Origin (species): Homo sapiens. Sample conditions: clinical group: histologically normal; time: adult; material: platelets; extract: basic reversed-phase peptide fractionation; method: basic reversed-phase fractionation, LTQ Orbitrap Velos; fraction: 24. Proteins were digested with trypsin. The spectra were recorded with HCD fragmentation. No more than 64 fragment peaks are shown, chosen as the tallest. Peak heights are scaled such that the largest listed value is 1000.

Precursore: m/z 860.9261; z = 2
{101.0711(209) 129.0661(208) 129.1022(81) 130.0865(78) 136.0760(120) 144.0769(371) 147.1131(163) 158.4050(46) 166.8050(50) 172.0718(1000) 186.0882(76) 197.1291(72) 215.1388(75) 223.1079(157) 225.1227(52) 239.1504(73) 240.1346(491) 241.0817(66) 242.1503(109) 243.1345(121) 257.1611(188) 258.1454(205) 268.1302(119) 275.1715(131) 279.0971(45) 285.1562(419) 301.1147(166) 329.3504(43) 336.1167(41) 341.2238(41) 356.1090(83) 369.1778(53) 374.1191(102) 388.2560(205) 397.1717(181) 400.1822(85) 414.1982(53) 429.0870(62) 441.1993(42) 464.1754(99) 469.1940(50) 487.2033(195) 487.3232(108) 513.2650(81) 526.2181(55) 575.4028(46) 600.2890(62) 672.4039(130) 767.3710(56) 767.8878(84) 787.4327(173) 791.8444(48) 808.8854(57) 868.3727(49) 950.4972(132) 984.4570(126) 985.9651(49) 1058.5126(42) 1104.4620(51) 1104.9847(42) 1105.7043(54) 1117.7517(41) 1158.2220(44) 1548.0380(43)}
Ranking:
1. (carb)-QLEEDLYDGQVLQK (prob. 99%)
Chemical formula: C74H117N19O28
Monoisotopic mass: 1719.8315 Da
Cleavages seen: 10 of 13
Organism: Homo sapiens
Observed mass: 1719.838 Da
Order not fixed by the main ion series: E4-L6, G9-Q10
Fragment ions:
101.0711 Imm-Q
129.1022 y1-H2O+
130.0865 y1-NH3+
136.0760 Imm-Y
144.0769 a1+
147.1131 y1+
172.0718 b1+
186.0882 internal GQ
215.1388 internal LE-CO
225.1227 internal LE-H2O
242.1503 internal LQ
243.1345 internal LE
257.1611 a2+
258.1454 y2-NH3+
268.1302 b2-NH3+
275.1715 y2+
279.0971 internal YD
285.1562 b2+
301.1147 internal DGQ
336.1167 internal YDG
356.1090 internal EED-H2O
374.1191 internal EED
388.2560 y3+
397.1717 b3-NH3+
400.1822 internal DGQV
414.1982 b3+
464.1754 internal YDGQ
487.2033 internal LEED
487.3232 y4+
526.2181 b4-NH3+
672.4039 y6+
787.4327 y7+
950.4972 y8+